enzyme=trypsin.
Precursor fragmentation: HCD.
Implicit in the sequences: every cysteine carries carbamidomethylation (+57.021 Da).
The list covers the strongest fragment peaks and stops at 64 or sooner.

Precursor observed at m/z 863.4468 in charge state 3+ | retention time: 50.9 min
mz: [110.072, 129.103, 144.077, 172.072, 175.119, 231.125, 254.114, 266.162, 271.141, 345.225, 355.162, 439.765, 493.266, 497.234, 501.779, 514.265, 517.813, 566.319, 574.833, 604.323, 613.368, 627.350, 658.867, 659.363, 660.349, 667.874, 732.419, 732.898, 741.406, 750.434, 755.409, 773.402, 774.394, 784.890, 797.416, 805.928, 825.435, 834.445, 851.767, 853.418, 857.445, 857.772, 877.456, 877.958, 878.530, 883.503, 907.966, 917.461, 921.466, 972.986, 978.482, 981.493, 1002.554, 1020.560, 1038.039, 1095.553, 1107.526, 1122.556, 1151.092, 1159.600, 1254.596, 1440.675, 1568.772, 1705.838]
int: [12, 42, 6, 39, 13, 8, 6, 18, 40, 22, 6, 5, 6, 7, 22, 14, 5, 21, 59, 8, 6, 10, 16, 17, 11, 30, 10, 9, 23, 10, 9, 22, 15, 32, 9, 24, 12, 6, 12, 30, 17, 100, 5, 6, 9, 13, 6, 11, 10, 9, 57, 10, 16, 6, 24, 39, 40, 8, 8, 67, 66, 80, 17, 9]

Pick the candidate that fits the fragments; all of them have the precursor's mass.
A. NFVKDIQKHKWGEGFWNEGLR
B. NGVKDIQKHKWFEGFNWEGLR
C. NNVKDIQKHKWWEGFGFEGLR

It is B, NGVKDIQKHKWFEGFNWEGLR. Count the b and y ions that match: 11 for A, 32 for B and 4 for C.

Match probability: 99%
Fragment ions:
Imm-H 110.072
a2 144.077
b2 172.072
y1 175.119
b3-NH3 254.114
internal KH 266.162
b3 271.141
y3 345.225
b5-NH3 497.234
b9-H2O++ 501.779
b5 514.265
b10-NH3++ 566.319
b10++ 574.833
b6 627.350
b11-H2O++ 658.867
b11-NH3++ 659.363
y5 660.349
b11++ 667.874
b12-NH3++ 732.898
b12++ 741.406
b7 755.409
y18+++ 773.402
y6 774.394
y12++ 784.890
b13-NH3++ 797.416
b13++ 805.928
b14-H2O++ 825.435
b14++ 834.445
y13++ 853.418
p-H2O+++ 857.445
p-NH3+++ 857.772
b8 883.503
b15++ 907.966
y14++ 917.461
y7 921.466
y15-NH3++ 972.986
y8 978.482
y15++ 981.493
b9-H2O 1002.554
b9 1020.560
y16++ 1038.039
y17++ 1095.553
y9 1107.526
b18++ 1122.556
y18-NH3++ 1151.092
y18++ 1159.600
y10 1254.596
y11 1440.675
y12 1568.772
y13 1705.838